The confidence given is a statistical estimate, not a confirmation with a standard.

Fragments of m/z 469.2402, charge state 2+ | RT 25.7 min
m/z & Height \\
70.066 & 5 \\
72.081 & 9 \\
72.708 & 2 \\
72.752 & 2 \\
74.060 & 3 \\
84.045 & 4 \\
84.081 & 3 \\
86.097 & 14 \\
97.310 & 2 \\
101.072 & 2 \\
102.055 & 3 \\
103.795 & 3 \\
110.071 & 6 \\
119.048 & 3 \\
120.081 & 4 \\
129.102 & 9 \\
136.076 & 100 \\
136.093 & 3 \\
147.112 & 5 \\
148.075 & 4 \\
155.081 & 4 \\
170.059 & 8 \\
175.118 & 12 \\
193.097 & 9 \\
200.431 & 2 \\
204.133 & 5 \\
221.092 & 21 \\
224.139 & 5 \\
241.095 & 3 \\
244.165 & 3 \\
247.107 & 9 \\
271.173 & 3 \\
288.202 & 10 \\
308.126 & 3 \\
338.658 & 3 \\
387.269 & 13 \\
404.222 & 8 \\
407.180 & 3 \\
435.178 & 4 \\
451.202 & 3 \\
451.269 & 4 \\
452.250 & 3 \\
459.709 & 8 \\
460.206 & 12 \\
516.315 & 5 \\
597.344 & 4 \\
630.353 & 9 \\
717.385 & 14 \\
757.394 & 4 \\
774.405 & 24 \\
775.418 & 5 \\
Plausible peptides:
1) YGSNEVLR	almost certain
Mods: none
Molecular formula: C40H64N12O14
Explained intensity: 62%
Bond coverage: 7 of 7
From protein: NAD(P)H oxidoreductase RTN4IP1, mitochondrial (RTN4IP1, Q0VC50)
Taxon: Bos taurus
Precursor neutral mass: 936.466 Da
Fragment ions: 72.081 is imm V; 84.045 is imm E-H2O; 86.097 is imm L/I; 102.055 is imm E; 136.076 is imm Y; 175.118 is y1; 193.097 is a2; 221.092 is b2; 271.173 is y2-NH3; 288.202 is y2; 308.126 is b3; 387.269 is y3; 516.315 is y4; 630.353 is y5; 717.385 is y6; 774.405 is y7

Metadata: Sample from Bos taurus. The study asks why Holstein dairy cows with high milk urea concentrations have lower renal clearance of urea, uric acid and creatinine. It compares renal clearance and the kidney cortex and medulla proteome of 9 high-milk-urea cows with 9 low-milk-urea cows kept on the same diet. The sample: strain: German Holstein; material: kidney cortex and medulla; medium: total mixed ration, 15% crude protein. The protease used was trypsin. Instrument of acquisition: Q Exactive HF.